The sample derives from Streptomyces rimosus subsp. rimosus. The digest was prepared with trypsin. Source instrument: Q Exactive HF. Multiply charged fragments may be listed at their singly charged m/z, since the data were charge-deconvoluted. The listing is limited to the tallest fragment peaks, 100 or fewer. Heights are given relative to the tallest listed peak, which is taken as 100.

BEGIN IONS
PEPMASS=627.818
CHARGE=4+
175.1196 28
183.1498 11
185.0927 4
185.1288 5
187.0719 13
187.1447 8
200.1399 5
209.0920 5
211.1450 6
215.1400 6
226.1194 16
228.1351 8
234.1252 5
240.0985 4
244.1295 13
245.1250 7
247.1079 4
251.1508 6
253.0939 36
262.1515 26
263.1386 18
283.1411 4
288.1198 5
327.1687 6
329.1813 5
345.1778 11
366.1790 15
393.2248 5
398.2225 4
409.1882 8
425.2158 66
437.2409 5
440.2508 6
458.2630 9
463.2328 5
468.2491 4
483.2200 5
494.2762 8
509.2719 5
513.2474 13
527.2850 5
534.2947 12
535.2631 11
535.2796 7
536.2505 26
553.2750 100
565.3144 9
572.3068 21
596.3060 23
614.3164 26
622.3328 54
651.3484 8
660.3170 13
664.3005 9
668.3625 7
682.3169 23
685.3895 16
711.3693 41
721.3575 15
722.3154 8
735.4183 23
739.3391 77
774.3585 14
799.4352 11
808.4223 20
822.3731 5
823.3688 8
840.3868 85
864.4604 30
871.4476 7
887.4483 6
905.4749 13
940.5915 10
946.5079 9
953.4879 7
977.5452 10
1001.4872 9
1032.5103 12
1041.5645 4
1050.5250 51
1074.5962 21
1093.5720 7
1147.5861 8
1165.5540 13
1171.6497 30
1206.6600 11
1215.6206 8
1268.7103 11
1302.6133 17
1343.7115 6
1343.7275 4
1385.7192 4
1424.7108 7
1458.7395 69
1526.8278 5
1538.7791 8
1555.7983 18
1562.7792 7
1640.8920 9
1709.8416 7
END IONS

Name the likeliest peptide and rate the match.
DKTLNINFFIHDPITGEQYSR
Probability correct: 99%
Runners-up: none in contention

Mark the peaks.
- y(1), 175.1196
- y(2), 262.1515
- y(3), 425.2158
- y(4), 553.2750
- y(5), 682.3169
- y(6), 739.3391
- y(7), 840.3868
- y(9), 1050.5250
- y(10), 1165.5540
- y(11), 1302.6133
- y(13), 1562.7792
- y(14), 1709.8416
- b(2), 244.1295
- b(3), 345.1778
- b(4), 458.2630
- b(5), 572.3068
- b(6), 685.3895
- b(7), 799.4352
- b(8), 946.5079
- b(9), 1093.5720
- b(10), 1206.6600
- b(11), 1343.7115
- b(12), 1458.7395
- b(13), 1555.7983
- y(2)-NH3, 245.1250
- y(4)-H2O, 535.2631
- y(4)-NH3, 536.2505
- y(5)-H2O, 664.3005
- y(6)-NH3, 722.3154
- y(7)-H2O, 822.3731
- y(7)-NH3, 823.3688
- y(9)-H2O, 1032.5103
- b(2)-H2O, 226.1194
- b(3)-H2O, 327.1687
- b(4)-H2O, 440.2508
- b(6)-NH3, 668.3625
- b(12)-NH3²⁺, 721.3575
- b(13)-NH3, 1538.7791
- internal PI-CO, 183.1498
- internal GE, 187.0719
- internal TL-CO, 187.1447
- internal LN-CO, 200.1399
- internal PI, 211.1450
- internal TL, 215.1400
- internal LN, 228.1351
- internal IH, 251.1508
- internal HD, 253.0939
- internal TGE, 288.1198
- internal TLN, 329.1813
- internal IHD, 366.1790
- internal FIH, 398.2225
- internal NFF, 409.1882
- internal IHDP, 463.2328
- internal FIHD, 513.2474

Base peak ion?
Peak m/z 553.2750 -> y(4): the last 4 residues (QYSR), charge 1+.

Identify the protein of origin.
Glutamine synthetase (glnA3, A0ABY3Z7X3), residues 82 to 102.